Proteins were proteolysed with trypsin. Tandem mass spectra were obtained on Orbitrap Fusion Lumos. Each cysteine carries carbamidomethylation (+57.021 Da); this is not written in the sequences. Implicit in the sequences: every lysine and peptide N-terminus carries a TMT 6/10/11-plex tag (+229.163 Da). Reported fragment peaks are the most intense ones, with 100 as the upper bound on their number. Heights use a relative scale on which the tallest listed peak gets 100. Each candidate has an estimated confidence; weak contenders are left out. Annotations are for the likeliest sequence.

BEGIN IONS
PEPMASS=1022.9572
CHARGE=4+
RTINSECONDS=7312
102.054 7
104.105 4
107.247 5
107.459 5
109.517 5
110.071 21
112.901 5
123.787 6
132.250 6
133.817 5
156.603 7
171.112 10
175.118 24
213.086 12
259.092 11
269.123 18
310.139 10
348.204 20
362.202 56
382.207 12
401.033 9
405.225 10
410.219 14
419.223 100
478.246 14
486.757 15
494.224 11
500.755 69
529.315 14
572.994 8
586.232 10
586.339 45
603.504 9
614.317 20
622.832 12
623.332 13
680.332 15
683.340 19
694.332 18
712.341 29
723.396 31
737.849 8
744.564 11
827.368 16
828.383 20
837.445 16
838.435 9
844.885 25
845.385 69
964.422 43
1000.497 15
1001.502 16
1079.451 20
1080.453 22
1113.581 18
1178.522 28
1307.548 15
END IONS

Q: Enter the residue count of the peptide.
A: Its length is 34 residues.

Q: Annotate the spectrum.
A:
imm. E: 102.054
imm. H: 110.071
int(GL): 171.112
y1: 175.118
int(PD): 213.086
int(EE): 259.092
int(PGN): 269.123
int(PDP): 310.139
b5²⁺: 362.202
int(PGNL): 382.207
b6-H2O²⁺: 410.219
b6²⁺: 419.223
b7²⁺: 500.755
b3: 529.315
int(PTEEE): 586.232
b4: 586.339
b10²⁺: 614.317
b11²⁺: 694.332
y5: 712.341
b5: 723.396
b12²⁺: 737.849
y6: 827.368
b14-NH3²⁺: 828.383
b6: 837.445
y14²⁺: 844.885
y7: 964.422
b7: 1000.497
b7 iso1: 1001.502
y8: 1079.451
y8 iso1: 1080.453
b8: 1113.581
y9: 1178.522
y10: 1307.548

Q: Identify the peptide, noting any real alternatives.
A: EGLGHNYLGGCSPTEEEEPDPGNLEVDHDFFQDR - 0.99

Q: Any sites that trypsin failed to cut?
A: No site was missed.

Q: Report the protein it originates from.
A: FAD-dependent oxidoreductase domain-containing protein 1 (FOXRED1, A0ABI7YWZ9), residues 394 to 427.

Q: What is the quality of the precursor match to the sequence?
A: Expected m/z 1022.9565; deviation +0.7 ppm.